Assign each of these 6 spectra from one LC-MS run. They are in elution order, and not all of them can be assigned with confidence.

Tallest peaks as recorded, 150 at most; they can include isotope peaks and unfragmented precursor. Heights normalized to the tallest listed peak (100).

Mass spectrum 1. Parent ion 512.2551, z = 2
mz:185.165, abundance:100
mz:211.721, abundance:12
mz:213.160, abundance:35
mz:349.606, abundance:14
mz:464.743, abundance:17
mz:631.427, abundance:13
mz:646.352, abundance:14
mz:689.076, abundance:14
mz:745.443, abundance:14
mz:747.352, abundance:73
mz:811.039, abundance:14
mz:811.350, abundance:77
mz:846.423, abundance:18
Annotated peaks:
811.35  y7
213.16  b2 +LV
747.35  y7-64
846.42  y8-64
185.17  a2
Rank 1: LVSSDEM[Oxidation]VK
Conf.: 35%
Other candidates: something unlisted, probability 65%

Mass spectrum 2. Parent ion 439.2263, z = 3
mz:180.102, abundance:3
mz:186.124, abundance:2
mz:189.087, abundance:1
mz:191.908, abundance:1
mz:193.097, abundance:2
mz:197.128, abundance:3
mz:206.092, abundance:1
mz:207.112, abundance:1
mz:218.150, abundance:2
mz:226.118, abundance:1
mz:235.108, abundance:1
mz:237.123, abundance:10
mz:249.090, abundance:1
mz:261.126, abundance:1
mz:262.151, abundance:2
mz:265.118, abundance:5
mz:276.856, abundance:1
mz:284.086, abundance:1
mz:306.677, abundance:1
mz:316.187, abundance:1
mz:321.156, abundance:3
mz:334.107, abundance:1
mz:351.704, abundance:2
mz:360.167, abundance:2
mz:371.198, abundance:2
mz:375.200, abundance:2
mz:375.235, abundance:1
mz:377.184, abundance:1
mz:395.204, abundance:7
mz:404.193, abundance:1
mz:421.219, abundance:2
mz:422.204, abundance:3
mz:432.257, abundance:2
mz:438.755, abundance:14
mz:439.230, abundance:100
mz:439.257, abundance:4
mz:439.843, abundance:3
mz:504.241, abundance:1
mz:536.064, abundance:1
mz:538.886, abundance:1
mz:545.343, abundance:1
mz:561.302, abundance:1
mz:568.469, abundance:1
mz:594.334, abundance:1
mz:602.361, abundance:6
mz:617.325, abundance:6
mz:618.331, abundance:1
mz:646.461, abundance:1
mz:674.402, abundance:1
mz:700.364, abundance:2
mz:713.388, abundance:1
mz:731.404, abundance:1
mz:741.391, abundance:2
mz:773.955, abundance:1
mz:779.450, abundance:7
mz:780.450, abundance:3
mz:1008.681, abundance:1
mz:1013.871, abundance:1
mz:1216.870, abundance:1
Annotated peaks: -
Rank 1: no confident match
Seems to contain ions of: M[Oxidation]EGLGISR (2+, m/z 439.72): y2 262.15, b3 334.11, y3 375.24, y4 432.26, y5 545.34, y6 602.36, y7 731.40

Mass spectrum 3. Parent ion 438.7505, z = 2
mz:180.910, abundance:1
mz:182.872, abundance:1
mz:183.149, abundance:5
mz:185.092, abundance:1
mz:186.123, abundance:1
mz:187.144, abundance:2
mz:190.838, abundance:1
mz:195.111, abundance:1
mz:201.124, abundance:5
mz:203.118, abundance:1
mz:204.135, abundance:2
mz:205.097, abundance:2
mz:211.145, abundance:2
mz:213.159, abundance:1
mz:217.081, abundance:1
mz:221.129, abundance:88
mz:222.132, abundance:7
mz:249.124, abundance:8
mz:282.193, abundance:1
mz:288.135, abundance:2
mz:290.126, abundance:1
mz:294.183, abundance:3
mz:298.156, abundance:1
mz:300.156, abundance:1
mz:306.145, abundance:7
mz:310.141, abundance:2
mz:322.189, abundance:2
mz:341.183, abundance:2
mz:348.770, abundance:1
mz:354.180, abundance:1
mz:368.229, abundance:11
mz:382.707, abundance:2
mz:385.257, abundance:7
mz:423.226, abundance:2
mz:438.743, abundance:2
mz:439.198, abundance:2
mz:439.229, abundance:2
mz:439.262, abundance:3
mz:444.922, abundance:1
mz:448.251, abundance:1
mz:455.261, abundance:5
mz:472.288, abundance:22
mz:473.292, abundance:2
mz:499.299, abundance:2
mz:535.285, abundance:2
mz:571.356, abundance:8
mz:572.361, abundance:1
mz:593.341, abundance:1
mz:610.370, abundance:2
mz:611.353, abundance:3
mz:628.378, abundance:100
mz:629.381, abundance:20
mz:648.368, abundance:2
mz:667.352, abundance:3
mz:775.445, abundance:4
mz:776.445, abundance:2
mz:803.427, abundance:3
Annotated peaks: -
Rank 1: unidentified

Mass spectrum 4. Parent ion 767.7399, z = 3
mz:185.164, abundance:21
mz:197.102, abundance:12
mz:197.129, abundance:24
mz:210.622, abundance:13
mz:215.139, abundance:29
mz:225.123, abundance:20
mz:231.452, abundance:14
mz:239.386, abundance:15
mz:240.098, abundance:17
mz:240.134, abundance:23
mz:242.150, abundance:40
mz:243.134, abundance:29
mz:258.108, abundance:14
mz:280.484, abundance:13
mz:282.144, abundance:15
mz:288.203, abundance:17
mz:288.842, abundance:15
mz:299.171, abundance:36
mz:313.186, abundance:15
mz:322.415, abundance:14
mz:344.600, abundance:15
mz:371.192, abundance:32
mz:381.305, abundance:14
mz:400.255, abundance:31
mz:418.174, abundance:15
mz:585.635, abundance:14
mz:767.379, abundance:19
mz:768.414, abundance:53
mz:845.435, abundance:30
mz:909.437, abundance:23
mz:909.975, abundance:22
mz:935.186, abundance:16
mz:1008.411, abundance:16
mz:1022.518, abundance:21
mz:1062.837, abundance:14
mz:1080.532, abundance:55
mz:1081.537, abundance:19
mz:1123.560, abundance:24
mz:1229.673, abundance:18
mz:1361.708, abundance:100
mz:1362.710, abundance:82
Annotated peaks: -
Rank 1: none found

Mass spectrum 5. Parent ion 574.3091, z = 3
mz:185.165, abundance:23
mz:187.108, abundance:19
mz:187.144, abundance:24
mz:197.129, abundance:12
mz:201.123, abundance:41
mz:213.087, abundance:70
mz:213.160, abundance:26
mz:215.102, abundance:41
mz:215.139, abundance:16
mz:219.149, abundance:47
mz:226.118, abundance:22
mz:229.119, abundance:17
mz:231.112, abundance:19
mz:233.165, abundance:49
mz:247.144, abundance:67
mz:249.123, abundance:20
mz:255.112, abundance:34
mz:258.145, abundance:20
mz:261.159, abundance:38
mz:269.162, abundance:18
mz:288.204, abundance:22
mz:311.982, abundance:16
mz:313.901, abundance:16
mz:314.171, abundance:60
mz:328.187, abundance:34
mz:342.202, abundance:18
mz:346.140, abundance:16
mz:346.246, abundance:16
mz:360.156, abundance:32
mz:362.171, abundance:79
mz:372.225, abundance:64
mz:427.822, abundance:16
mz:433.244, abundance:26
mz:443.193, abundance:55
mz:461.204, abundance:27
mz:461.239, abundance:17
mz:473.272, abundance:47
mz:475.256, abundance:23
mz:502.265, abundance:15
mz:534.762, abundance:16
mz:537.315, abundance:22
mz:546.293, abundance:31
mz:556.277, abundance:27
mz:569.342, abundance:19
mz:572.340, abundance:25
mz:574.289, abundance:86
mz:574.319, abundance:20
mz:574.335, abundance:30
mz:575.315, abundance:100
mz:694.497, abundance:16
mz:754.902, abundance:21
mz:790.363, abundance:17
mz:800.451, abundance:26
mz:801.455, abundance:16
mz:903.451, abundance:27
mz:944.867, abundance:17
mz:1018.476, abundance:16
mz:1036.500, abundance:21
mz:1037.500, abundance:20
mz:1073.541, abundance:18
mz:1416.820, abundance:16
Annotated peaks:
372.23  y3 +PQK
473.27  y4 +T
572.34  y5 +V
800.45  y7 +DI
461.24  b9(2+)
1036.50  b10 +D
258.15  y2-17
903.45  b9-18
1018.48  b10-18
801.46  y7 13C
1037.50  b10 13C
Rank 1: ASSDKAFTLDIVTPQK
Conf.: 90%
Mods: none | Formula: C76H125N19O26 | Precursor error: +0.7 ppm | Matched intensity: 16% | From protein: ATP synthase epsilon chain (atpC, Q8KAC8) | Stretches of unproven order: A1-L9, P14-K16

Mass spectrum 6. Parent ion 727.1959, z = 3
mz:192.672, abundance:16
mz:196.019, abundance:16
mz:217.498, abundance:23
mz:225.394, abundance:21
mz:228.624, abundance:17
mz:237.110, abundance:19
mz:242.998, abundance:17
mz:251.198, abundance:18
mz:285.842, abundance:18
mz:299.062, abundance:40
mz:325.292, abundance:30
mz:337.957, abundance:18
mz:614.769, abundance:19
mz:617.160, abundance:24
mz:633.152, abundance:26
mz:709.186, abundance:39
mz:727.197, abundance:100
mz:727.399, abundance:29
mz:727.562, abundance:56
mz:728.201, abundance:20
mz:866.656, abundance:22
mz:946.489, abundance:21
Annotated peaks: -
Rank 1: not identified

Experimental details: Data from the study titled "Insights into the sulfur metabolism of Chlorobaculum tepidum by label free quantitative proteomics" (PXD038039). The sample was prepared from Chlorobaculum tepidum TLS. The sample: material: extracellular sulfur globules; time: 20 hours post incubation. The digesting enzyme was trypsin. Fragmented using HCD.